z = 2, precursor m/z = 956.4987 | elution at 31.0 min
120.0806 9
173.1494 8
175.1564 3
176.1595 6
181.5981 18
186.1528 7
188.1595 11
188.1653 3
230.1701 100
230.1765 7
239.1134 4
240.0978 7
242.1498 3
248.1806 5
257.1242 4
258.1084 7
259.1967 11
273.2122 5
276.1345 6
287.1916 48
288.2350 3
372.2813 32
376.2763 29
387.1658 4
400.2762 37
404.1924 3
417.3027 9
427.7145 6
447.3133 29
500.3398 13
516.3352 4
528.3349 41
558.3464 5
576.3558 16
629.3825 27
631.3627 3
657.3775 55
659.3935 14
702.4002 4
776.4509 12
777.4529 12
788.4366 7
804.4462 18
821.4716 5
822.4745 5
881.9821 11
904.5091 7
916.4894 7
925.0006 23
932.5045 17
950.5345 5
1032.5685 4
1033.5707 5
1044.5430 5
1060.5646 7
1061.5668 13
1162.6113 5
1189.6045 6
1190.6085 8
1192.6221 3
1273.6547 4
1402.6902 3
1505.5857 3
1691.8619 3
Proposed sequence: [TMT6plex]-GLQEFQQEM[Oxidation]EAK[TMT6plex]
ID confidence: high
Other candidates: nothing close
Modified residues: a TMT 6/10/11-plex tag on the N-terminus, oxidation on M9 and a TMT 6/10/11-plex tag on K12
Formula: C77[13C]8H136N18[15N]2O27S
Precursor mass error: +0.8 ppm
Intensity explained: 73%
Bond coverage: 11 of 11
Observed mass: 1910.983 Da
Residues the ladder does not order: none
Peak annotations:
120.0806 9 imm(F)
173.1494 8 unknown
175.1564 3 unknown
176.1595 6 unknown
181.5981 18 unknown
186.1528 7 unknown
188.1595 11 unknown
188.1653 3 unknown
230.1701 100 whole tag
230.1765 7 unknown
239.1134 4 unknown
240.0978 7 int(QE-H2O)
242.1498 3 int(LQ)
248.1806 5 unknown
257.1242 4 int(QQ)
258.1084 7 int(QE)
259.1967 11 a1+
273.2122 5 unknown
276.1345 6 int(FQ)
287.1916 48 b1+
288.2350 3 unknown
372.2813 32 a2+
376.2763 29 y1+
387.1658 4 unknown
400.2762 37 b2+
404.1924 3 int(FQQ)
417.3027 9 unknown
427.7145 6 unknown
447.3133 29 y2+
500.3398 13 a3+
516.3352 4 unknown
528.3349 41 b3+
558.3464 5 y3-H2O+
576.3558 16 y3+
629.3825 27 a4+
631.3627 3 unknown
657.3775 55 b4+
659.3935 14 y4-CH4SO+
702.4002 4 unknown
776.4509 12 a5+
777.4529 12 unknown
788.4366 7 y5-CH4SO+
804.4462 18 b5+
821.4716 5 unknown
822.4745 5 unknown
881.9821 11 unknown
904.5091 7 a6+
916.4894 7 y6-CH4SO+
925.0006 23 unknown
932.5045 17 b6+
950.5345 5 unknown
1032.5685 4 a7+
1033.5707 5 a7+ 13C
1044.5430 5 unknown
1060.5646 7 b7+
1061.5668 13 unknown
1162.6113 5 unknown
1189.6045 6 b8+
1190.6085 8 unknown
1192.6221 3 unknown
1273.6547 4 unknown
1402.6902 3 unknown
1505.5857 3 unknown
1691.8619 3 unknown

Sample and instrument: Taxon: Rattus norvegicus. Sample details: material: whole brain. The proteins had been digested by trypsin. Acquisition: HCD on Orbitrap Fusion.